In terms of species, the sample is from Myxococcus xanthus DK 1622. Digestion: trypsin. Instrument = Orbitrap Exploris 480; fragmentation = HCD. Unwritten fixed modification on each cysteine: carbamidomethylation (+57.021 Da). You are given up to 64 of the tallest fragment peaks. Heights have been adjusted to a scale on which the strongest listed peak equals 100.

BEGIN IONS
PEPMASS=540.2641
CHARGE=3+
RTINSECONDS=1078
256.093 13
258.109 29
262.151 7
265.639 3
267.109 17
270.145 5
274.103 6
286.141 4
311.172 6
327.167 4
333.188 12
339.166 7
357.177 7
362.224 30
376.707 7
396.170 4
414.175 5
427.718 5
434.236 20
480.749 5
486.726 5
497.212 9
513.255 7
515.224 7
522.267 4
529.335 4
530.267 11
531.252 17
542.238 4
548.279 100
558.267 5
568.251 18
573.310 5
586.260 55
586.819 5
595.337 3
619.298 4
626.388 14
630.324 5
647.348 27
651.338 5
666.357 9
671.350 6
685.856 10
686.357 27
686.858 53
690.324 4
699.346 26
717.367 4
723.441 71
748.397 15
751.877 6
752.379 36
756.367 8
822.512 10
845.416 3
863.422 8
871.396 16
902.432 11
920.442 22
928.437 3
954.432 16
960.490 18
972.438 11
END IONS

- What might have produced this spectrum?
  HEFTAIGDTVNTASR [0.99]

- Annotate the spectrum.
    256.093 internal GDT-H2O
  262.151 y2
  265.639 y5-H2O²⁺
  267.109 b2
  274.103 internal GDT
  286.141 internal IGD
  333.188 y3
  396.170 b3-H2O
  414.175 b3
  434.236 y4
  486.726 b9²⁺
  497.212 b4-H2O
  515.224 b4
  530.267 y5-H2O
  531.252 y5-NH3
  548.279 y5
  558.267 a5
  568.251 b5-H2O
  586.260 b5
  630.324 y6-NH3
  647.348 y6
  671.350 a6
  699.346 b6
  748.397 y7
  756.367 b7
  845.416 y8-H2O
  863.422 y8
  871.396 b8
  902.432 y9-H2O
  920.442 y9
  954.432 b9-H2O
  972.438 b9
Likely also present: EQVPPPLTAK (2+), giving b2 258.109, b3 357.177, y5 529.335, y6 626.388, y7 723.441, y8 822.512